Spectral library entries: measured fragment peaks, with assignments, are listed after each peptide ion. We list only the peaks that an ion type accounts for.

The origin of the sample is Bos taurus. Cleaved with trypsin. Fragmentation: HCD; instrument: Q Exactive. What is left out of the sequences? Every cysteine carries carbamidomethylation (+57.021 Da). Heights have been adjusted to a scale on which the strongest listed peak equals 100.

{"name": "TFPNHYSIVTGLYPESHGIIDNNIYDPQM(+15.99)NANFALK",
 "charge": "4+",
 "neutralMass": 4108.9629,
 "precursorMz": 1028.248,
 "mzs": [147.112,221.129,226.119,260.198,331.234,543.289,566.781,575.290,592.346,600.296,609.298,632.803,663.379,665.846,714.336,714.835,747.377,760.345,777.430,857.422,895.441,924.464,960.460,963.461,1052.519,1057.526,1059.527,1085.575,1114.078,1149.573,1160.569,1162.568,1171.589,1199.595,1200.588,1217.587,1228.602,1264.599,1285.626,1330.680,1342.161,1363.671,1423.693,1427.668,1472.713,1481.212,1493.736],
 "intensities": [13,6,8,9,9,10,6,100,8,9,9,23,6,9,7,7,8,6,15,6,9,15,8,6,7,15,14,15,15,59,6,9,8,7,8,9,18,28,38,18,16,7,7,36,7,15,12],
 "ion": ["y1","a2","int PQ","y2","y3","y10-CH4SO++","y10-NH3++","y10++","y5","b11-H2O++","b11++","y11++","y6","b12++","y12++","y12++ isotope","b13++","b6","y7","b23+++","b16-NH3++","y8","b8","b17-H2O++","y9","b19++","b9","y10-CH4SO","b20++","y10","b10","b21-H2O++","b21++","b11-H2O","b11-NH3","b11","b22++","y11","b23++","b12","b24++","y12-CH4SO","b25++","y12","b26-NH3++","b26++","b13"]}
Conf.: 0.99